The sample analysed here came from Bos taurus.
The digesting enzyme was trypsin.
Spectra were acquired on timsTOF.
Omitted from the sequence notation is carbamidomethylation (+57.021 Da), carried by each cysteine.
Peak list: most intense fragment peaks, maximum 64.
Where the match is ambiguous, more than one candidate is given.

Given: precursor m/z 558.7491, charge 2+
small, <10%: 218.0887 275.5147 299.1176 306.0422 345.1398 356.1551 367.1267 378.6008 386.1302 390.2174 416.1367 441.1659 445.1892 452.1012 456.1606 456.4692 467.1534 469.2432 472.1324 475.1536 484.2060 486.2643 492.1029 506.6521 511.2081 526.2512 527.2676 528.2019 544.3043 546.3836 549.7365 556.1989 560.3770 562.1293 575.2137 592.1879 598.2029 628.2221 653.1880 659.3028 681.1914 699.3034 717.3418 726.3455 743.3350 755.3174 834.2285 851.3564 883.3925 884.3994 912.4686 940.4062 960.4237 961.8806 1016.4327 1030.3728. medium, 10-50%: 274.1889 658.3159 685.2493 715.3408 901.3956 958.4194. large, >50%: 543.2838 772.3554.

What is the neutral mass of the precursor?
1115.484 Da, obtained as 2 × (m/z − 1.00728).

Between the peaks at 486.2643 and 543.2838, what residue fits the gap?
The gap is 57.0195, which matches glycine (G), residue mass 57.0215.

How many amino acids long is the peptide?
Residue count: 12.

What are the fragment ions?
y2: 274.1889
y4: 486.2643
y5: 543.2838
y6: 658.3159
y7: 715.3408
y8: 772.3554
y9: 901.3956
y10: 958.4194
b4: 345.1398
y4-NH3: 469.2432
y8-NH3: 755.3174
y9-H2O: 883.3925
y10-H2O: 940.4062
b6-H2O: 441.1659
b7-H2O: 556.1989
precursor-H2O^2: 549.7365

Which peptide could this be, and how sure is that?
TGGEGGDGPDVR
Certainty: 99%

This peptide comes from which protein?
GAGE domain-containing protein (A0AAA9SJU1), residues 75 to 86.

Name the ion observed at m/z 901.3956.
That peak, m/z 901.3956, is y9: the last 9 residues (EGGDGPDVR), charge 1+.